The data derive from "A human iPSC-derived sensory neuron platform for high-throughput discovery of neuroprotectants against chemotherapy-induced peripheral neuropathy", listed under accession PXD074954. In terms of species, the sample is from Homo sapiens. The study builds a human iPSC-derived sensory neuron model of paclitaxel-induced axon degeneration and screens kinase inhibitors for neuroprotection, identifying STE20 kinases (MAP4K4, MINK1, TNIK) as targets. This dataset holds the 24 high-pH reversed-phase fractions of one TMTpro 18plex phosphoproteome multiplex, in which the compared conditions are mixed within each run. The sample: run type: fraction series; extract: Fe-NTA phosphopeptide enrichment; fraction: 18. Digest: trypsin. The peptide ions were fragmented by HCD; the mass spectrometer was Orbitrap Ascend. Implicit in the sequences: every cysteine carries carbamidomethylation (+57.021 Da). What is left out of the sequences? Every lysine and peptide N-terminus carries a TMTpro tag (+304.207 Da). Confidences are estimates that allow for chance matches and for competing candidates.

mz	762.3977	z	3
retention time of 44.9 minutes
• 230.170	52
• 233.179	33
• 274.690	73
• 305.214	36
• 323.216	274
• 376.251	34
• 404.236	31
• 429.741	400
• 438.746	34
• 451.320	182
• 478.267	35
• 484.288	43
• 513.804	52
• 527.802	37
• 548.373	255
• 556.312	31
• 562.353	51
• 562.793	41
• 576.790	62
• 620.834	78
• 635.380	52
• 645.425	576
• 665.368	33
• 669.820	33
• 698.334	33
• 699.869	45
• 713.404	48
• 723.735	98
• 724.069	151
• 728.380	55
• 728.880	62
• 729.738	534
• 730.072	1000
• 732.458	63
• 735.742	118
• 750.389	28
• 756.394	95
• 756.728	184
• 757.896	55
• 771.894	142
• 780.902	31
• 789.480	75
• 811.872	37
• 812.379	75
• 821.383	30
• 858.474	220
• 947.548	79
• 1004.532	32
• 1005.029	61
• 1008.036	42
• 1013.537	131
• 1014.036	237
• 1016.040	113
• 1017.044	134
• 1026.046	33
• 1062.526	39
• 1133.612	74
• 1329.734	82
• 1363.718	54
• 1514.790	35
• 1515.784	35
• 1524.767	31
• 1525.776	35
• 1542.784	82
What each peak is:
  451.320 y1 +K
  548.373 y2 +P
  274.690 y2++
  645.425 y3 +P
  323.216 y3++
  732.458 y4 +S
  789.480 y5 +G
  947.548 y7 +GT
  1133.612 y9 +GE
  1329.734 y11 +PV
  665.368 y11++
  635.380 b3 +SRS
  576.790 b8++
  669.820 b10++ +GE
  698.334 b11++ +G
  858.474 b6-H3PO4
  429.741 b6-H3PO4++
  478.267 b7-H3PO4++
  527.802 b8-H3PO4++
  556.312 b9-H3PO4++
  620.834 b10-H3PO4++
  699.869 b12-H3PO4++
  728.380 b13-H3PO4++
  1542.784 b14-H3PO4
  771.894 b14-H3PO4++
  811.872 b14-H2O++
  729.738 p-H3PO4+++
  756.394 p-H2O+++
  756.728 p-NH3+++
  305.214 cleaved tag
  728.880 b13-H3PO4++ iso1
  730.072 p-H3PO4+++ iso1
Peptide: SRSPGS(+79.97)PVGEGTGSPPK (confidence 0.55); else SRS(+79.97)PGSPVGEGTGSPPK (confidence 0.35); else S(+79.97)RSPGSPVGEGTGSPPK (confidence 0.10)
The doubt is over which residue is modified.
Organism: Homo sapiens